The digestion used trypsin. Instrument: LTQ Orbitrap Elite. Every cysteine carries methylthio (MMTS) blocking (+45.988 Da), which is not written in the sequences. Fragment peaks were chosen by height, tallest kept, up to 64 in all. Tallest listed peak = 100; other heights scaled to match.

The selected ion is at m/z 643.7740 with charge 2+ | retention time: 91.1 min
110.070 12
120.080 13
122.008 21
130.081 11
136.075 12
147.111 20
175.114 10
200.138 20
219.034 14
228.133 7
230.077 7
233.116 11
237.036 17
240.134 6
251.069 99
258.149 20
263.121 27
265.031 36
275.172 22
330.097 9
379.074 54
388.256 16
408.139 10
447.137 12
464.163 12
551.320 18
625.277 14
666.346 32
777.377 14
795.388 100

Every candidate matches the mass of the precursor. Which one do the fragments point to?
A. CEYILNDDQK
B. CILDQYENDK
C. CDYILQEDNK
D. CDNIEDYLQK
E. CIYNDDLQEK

The peptide is CDNIEDYLQK (D). b and y ion matches: 2 for A, 1 for B, 2 for C, 8 for D and 1 for E.

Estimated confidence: 99%
Peaks accounted for:
795.388 → y6
379.074 → b3
265.031 → b2
666.346 → y5
275.172 → y2
122.008 → a1
147.111 → y1
200.138 → int NI-CO
551.320 → y4
237.036 → a2
388.256 → y3
777.377 → y6-H2O
136.075 → immonium Y
408.139 → int EDY
230.077 → int DN
228.133 → int NI